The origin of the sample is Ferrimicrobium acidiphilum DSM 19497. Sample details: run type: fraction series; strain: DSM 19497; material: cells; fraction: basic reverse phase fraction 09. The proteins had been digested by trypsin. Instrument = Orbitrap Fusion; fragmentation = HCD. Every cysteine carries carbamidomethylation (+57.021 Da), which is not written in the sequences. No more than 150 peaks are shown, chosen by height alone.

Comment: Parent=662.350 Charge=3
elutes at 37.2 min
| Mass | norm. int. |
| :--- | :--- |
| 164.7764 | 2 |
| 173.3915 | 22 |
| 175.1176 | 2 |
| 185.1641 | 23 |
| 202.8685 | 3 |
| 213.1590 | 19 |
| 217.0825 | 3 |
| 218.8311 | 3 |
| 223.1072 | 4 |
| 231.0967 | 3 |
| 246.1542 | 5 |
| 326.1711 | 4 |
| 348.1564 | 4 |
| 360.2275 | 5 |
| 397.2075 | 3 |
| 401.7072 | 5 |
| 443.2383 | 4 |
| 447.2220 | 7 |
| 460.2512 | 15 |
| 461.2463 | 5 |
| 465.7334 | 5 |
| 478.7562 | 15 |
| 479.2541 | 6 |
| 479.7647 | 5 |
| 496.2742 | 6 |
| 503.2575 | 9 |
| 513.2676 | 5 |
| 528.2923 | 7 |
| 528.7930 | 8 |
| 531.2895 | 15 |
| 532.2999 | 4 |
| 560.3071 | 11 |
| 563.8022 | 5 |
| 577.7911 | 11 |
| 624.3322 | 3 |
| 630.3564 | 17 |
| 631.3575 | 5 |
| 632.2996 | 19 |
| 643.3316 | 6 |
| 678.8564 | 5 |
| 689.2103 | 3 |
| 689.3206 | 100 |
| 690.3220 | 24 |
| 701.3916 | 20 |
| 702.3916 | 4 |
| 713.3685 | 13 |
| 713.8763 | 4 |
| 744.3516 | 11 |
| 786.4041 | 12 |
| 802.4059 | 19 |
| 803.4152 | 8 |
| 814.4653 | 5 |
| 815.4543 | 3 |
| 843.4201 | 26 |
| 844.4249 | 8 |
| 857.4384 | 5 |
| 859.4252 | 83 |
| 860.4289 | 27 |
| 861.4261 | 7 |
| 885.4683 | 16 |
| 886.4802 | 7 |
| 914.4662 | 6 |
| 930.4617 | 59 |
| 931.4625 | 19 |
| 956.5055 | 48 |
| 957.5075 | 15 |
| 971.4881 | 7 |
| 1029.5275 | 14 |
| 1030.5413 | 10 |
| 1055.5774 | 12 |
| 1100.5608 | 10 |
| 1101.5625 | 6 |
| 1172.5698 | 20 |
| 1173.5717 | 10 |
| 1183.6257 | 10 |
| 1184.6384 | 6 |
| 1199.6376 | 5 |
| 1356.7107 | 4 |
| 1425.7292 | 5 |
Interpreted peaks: 175.12: y1+; 246.15: y2+; 503.26: y4+; 632.30: y5+; 689.32: y6+; 802.41: y7+; 401.71: y7++; 859.43: y8+; 930.46: y9+; 465.73: y9++; 1029.53: y10+; 1100.56: y11+; 1199.64: y12+; 1425.73: y14+; 713.37: y14++; 213.16: b2+; 360.23: b3+; 560.31: b5+; 786.40: b7+; 885.47: b8+; 956.51: b9+; 1055.58: b10+; 1183.63: b12+; 185.16: a2+; 326.17: internal-PEV; 348.16: internal-FAE; 397.21: internal-PEVA; 496.27: internal-PEVAV; 690.32: y6+ isotope; 713.88: y14++ isotope; 803.42: y7+ isotope; 860.43: y8+ isotope; 861.43: y8+ 2nd isotope; 931.46: y9+ isotope; 957.51: b9+ isotope; 1101.56: y11+ isotope; 1184.64: b12+ isotope
Assignment: VIFAEPEVAVAGLGEQEAR
How sure: 0.99
Molecular formula: C88H141N23O29
Backbone bonds with an ion: 14 of 18
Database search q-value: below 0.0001
Taxon: Ferrimicrobium acidiphilum